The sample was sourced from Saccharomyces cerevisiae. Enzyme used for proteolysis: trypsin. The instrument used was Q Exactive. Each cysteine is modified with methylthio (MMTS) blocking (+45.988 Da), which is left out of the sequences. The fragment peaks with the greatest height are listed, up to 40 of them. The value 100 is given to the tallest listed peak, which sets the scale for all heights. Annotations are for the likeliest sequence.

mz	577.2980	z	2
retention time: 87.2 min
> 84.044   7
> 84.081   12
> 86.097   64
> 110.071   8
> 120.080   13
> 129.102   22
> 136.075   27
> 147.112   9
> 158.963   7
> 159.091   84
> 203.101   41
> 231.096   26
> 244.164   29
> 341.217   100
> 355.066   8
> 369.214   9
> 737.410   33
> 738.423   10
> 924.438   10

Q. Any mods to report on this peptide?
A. No, there is none to report.

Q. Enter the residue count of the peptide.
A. It contains 10 residues.

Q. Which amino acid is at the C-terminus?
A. Lysine, K.

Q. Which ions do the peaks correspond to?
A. 147.112 (y1 +K), 244.164 (y2 +P), 341.217 (y3 +P), 737.410 (y7), 369.214 (y7^2), 231.096 (b2 +TE), 129.102 (y1-18), 203.101 (a2), 84.044 (imm(E-18)), 84.081 (imm(K-17)), 86.097 (imm(L/I)), 159.091 (imm(W))

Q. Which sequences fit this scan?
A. TEWPEGIPPK
Assignment confidence: 0.99

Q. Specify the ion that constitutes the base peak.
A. The ion y3 gives the peak at m/z 341.217; it corresponds to the last 3 residues (PPK), charge 1+.

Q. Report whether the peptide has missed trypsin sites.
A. The peptide contains none.

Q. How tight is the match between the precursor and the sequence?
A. Error in ppm: -0.1 (calculated m/z 577.2980).

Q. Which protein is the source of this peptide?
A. Arrestin-related trafficking adapter 6 (ALY1, P36117), residues 92 to 101; it is shared, with other genes numbering 1.